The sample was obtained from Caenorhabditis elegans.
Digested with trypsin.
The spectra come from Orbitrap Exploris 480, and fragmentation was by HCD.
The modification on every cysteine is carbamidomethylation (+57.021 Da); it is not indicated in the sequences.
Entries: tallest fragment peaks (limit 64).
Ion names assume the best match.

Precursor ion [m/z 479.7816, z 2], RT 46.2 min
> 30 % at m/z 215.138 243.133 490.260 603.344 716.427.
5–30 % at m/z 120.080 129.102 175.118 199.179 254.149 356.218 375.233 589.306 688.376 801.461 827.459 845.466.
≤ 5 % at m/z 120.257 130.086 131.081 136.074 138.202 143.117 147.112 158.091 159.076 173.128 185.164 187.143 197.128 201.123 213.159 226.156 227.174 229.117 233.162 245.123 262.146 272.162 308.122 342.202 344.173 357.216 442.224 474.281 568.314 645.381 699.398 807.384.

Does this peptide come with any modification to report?
Negative.

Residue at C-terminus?
R, arginine.

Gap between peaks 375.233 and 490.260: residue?
Gap 115.027: aspartate (D), residue mass 115.027.

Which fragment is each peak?
- 158.091: y1-NH3
- 173.128: internal LS-CO
- 175.118: y1
- 199.179: internal LL-CO
- 201.123: internal LS
- 215.138: a2
- 227.174: internal LL
- 229.117: internal LD
- 243.133: b2
- 245.123: y2-NH3
- 342.202: internal LLD
- 356.218: b3
- 375.233: y3
- 490.260: y4
- 603.344: y5
- 699.398: y6-NH3
- 716.427: y6
- 827.459: y7-H2O
- 845.466: y7

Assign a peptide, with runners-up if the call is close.
LELLDLSR
ID confidence: 99%

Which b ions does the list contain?
b2 and b3.

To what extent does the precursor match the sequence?
With a calculated m/z of 479.7820, the error comes to -0.9 ppm.